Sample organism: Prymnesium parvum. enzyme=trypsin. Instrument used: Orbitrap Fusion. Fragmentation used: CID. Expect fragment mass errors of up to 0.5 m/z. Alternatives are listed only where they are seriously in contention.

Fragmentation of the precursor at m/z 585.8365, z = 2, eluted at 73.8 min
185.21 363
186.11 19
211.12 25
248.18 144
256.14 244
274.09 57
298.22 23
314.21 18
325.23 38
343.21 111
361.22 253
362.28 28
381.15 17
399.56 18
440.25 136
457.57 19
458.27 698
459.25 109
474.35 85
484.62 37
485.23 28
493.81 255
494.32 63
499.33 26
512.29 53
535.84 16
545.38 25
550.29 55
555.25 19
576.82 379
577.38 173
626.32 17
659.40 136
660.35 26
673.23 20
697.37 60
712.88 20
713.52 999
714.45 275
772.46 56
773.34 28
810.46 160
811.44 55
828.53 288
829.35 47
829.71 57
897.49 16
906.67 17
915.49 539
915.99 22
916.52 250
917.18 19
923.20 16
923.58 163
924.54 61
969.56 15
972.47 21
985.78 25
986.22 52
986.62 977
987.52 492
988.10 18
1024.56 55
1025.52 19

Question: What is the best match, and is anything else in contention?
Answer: ALASDPAALITK
Probability correct: 99%

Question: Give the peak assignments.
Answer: 185.21 b2+, 248.18 y2+, 256.14 b3+, 325.23 b4-H2O+, 343.21 b4+, 361.22 y3+, 362.28 y3+ 13C, 440.25 b5-H2O+, 458.27 b5+, 459.25 b5+ 13C, 474.35 y4+, 493.81 y10++, 545.38 y5+, 550.29 y11++, 576.82 precursor-H2O++, 626.32 b7+, 697.37 b8+, 713.52 y7+, 714.45 y7+ 13C, 810.46 b9+, 828.53 y8+, 829.35 y8+ 13C, 915.49 y9+, 923.58 b10+, 924.54 b10+ 13C, 986.62 y10+, 987.52 y10+ 13C, 1024.56 b11+, 1025.52 b11+ 13C

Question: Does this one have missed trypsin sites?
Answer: None were missed.

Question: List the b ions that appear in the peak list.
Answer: b2, b3, b4, b5, b7, b8, b9, b10 and b11.